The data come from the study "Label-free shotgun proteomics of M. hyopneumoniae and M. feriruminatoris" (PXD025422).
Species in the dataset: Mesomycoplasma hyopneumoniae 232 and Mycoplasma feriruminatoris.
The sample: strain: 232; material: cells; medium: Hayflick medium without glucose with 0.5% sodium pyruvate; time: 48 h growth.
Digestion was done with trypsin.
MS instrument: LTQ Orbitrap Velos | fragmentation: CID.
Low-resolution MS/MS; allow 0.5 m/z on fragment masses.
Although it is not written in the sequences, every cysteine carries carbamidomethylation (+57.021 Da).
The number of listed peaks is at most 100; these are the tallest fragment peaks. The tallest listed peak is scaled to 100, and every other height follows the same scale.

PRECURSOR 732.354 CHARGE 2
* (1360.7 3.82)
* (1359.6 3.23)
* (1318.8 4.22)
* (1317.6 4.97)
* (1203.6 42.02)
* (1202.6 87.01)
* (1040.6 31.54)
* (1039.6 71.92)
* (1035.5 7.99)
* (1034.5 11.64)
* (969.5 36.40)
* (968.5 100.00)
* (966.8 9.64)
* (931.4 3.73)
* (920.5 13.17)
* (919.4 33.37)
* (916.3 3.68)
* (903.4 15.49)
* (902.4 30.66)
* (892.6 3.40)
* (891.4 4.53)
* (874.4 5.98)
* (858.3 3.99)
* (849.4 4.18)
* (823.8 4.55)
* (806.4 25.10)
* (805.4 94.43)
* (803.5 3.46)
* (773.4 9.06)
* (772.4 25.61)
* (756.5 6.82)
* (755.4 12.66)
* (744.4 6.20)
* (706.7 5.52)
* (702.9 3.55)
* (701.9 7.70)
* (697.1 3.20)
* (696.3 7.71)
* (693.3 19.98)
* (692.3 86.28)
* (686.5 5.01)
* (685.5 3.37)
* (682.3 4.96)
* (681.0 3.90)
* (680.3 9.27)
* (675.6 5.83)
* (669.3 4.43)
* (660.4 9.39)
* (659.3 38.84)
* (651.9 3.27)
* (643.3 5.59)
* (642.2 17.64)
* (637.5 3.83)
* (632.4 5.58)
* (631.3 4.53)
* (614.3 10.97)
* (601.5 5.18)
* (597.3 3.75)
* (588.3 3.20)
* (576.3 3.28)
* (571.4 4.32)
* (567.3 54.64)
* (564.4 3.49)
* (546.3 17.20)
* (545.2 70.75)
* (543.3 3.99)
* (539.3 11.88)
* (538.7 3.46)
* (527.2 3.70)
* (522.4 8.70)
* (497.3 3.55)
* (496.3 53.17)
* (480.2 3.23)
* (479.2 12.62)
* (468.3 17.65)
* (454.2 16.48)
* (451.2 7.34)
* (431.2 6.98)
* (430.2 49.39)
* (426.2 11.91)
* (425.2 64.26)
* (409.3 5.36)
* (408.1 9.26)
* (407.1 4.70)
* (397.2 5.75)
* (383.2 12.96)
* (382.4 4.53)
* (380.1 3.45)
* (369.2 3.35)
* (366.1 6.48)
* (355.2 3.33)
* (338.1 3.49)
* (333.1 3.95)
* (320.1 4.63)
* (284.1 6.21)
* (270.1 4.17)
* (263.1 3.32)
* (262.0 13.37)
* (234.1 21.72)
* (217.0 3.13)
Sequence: NFYAYIFDPWK
Conf.: very strong
Modifications: none
Monoisotopic mass: 1462.6921 Da
Explained intensity: 79%
Cleavages seen: 9 of 10
Protein match: Large ribosomal subunit protein uL18 (rplR, Q601J8)
Neutral mass: 1462.693 Da
Residues whose order the peaks leave open: N1-F2
Identified fragments:
968.5,y7
805.4,y6
1202.6,y9
692.3,y5
1039.6,y8
545.2,y4
425.2,b3
496.3,b4
430.2,y3
1203.6,y9 iso1
659.3,b5
969.5,y7 iso1
919.4,b7
1040.6,y8 iso1
902.4,b7-NH3
772.4,b6
806.4,y6 iso1
234.1,a2
693.3,y5 iso1
468.3,a4
642.2,b5-NH3
546.3,y4 iso1
903.4,b7-NH3 iso1
262.0,b2
920.5,b7 iso1
755.4,b6-NH3
479.2,b4-NH3
426.2,b3 iso1
1034.5,b8
660.4,b5 iso1
408.1,b3-NH3
773.4,b6 iso1
1035.5,b8 iso1
431.2,y3 iso1
756.5,b6-NH3 iso1
744.4,a6
397.2,a3
643.3,b5-NH3 iso1
1317.6,b10
407.1,b3-H2O
891.4,a7
631.3,a5
1318.8,b10 iso1
333.1,y2
527.2,y4-H2O
497.3,b4 iso1
480.2,b4-NH3 iso1